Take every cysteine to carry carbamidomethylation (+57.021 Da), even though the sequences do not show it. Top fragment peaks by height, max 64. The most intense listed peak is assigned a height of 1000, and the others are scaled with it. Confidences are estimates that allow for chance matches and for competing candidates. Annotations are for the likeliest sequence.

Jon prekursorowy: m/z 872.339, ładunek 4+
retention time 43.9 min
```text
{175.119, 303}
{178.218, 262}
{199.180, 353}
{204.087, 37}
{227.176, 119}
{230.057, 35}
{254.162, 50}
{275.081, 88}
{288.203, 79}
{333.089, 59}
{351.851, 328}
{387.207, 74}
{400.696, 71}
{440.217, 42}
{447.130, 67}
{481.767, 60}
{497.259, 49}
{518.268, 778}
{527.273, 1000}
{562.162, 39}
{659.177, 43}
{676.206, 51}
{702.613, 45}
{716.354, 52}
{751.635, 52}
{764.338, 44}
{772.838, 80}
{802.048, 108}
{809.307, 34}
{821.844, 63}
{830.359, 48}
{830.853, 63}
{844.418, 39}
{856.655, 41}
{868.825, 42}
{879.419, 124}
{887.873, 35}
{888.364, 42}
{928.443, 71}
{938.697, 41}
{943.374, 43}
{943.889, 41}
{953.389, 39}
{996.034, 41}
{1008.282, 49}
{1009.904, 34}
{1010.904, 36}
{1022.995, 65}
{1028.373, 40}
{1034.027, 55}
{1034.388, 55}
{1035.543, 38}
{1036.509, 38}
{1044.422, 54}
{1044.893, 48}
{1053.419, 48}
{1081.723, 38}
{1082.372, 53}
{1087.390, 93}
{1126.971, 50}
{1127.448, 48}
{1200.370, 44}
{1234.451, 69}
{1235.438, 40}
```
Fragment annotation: 175.119: y1 +R; 400.696: y6(2+); 527.273: y8(2+) +PR; 351.851: y8(3+); 772.838: y12(2+); 830.359: y13(2+) +D; 887.873: y14(2+) +D; 1009.904: y16(2+) +DE; 1053.419: y17(2+) +S; 702.613: y17(3+); 751.635: y18(3+) +F; 938.697: y23(3+); 996.034: y25(3+) +GD; 1087.390: y27(3+) +CN; 227.176: b2 +LL; 387.207: b3 +C; 1234.451: b11; 1036.509: y8-NH3; 518.268: y8-H2O(2+); 821.844: y13-NH3(2+); 943.374: y15-H2O(2+); 1044.422: y17-H2O(2+); 1044.893: y17-NH3(2+); 199.180: a2; 254.162: internal PR; 275.081: internal CN; 333.089: internal DCG; 447.130: internal CNGD
What it could be:
- LLCNGDNDCGDFSDEDDCESDPRPPCRDR, probability 0.90
Calculated monoisotopic mass: 3485.3249 Da
Explained intensity: 67%
Bonds covered: 13 of 28
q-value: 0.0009
Order taken from the database: G5-D6, N7-D11, D14-E15, C18-D21, P22-R23, P24-D28

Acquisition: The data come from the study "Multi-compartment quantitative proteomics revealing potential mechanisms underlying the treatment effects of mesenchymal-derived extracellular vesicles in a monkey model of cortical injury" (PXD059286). This sample is of Macaca mulatta origin. Sample details: material: depleted plasma; health: cortical injury of primary motor cortex; time: 14 days after injury (before second infusion). Proteolysis: trypsin. Fragmentation: HCD; instrument: Orbitrap Fusion Lumos.